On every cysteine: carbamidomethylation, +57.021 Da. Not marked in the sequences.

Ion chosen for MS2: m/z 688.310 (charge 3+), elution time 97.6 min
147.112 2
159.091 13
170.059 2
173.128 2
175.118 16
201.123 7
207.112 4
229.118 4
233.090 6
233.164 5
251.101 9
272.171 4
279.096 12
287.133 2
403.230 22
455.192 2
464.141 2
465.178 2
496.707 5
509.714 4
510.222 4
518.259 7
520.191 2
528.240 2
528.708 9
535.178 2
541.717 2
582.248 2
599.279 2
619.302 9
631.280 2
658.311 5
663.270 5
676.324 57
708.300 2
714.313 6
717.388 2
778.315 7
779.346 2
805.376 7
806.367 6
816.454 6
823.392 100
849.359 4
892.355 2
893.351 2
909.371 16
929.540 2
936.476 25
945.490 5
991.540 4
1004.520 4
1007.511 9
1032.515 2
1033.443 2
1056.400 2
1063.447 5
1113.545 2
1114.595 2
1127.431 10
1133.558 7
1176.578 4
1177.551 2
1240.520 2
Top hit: YDWKDSNM[Oxidation]ALFGTDVER
Assignment confidence: 99%
Next best: none
Modified residues: oxidation on M8
Theoretical neutral mass: 2061.9102 Da
Bonds covered: 12 of 16
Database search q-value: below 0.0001
Taxon: Mytilus edulis
Order not shown by the fragments: Y1-D2, K4-D5, S6-N7, V15-E16
Fragment matches:
imm(W) 159.091
y1 175.118
int(VE-CO) 201.123
int(VE) 229.118
a2 251.101
b2 279.096
y2-NH3 287.133
y3 403.230
b7++ 455.192
int(DSNM[Oxidation]) 464.141
b3 465.178
y4 518.259
b8-NH3++ 520.191
b8++ 528.708
y5 619.302
y6-H2O 658.311
y6 676.324
b5 708.300
y7-H2O 805.376
y7-NH3 806.367
y7 823.392
b7-NH3 892.355
b7-NH3 M+1 893.351
b7 909.371
y8 936.476
y9 1007.511
b8 1056.400
b9-CH4SO 1063.447
b9 1127.431
b10 1240.520

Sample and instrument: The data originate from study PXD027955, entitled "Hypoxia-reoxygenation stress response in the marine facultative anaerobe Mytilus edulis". This one is from Mytilus edulis. The sample: material: digestive gland mitochondria; extract: phosphoprotein enrichment; treatment: normoxic control. Protease used: trypsin. The mass spectrometer was Q Exactive.